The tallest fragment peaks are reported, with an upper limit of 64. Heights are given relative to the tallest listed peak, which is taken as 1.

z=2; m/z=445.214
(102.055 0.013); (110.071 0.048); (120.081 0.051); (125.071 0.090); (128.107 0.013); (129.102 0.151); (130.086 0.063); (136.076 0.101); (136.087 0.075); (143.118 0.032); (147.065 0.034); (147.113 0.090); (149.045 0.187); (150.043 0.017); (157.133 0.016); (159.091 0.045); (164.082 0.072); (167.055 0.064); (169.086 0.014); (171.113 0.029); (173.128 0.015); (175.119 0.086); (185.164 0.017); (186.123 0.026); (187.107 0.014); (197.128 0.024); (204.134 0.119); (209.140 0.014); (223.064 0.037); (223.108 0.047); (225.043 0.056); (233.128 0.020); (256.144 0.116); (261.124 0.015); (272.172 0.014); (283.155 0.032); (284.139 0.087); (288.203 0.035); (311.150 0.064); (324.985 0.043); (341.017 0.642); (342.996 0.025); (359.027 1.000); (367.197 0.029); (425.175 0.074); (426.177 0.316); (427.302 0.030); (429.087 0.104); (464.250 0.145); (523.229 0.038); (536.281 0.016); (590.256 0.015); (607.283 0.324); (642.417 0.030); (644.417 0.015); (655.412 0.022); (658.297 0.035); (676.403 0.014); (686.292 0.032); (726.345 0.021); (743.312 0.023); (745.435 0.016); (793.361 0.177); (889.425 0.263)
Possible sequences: {"[Delta:H(2)C(2)]-HFDPYGK": "85%", "something else": "15%"}
Calculated mass: 888.4130 Da; Intensity explained: 33%; Measured neutral mass: 888.413 Da
Marked peaks:
immonium H 110.071
immonium F 120.081
y1-H2O 129.102
y1-NH3 130.086
immonium Y 136.076
a1 136.087
y1 147.113
b1 164.082
y2-H2O 186.123
y2-NH3 187.107
y2 204.134
a2 283.155
b2 311.150
y3 367.197
b3 426.177
y4 464.250
b4 523.229
a5 658.297
b5 686.292
y6 726.345
b6 743.312
parent 889.425

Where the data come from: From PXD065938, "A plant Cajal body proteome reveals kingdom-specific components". Biological source: Nicotiana benthamiana. Sample conditions: material: leaf nuclear fractions and isolated Cajal bodies; extract: fluorescence-activated sorted nuclei and particles, crosslink reversed; method: label-free, Orbitrap Exploris 480, top20 HCD; pooled peak list. The protease here was trypsin. Note that fragments of known charge are reported as if singly charged.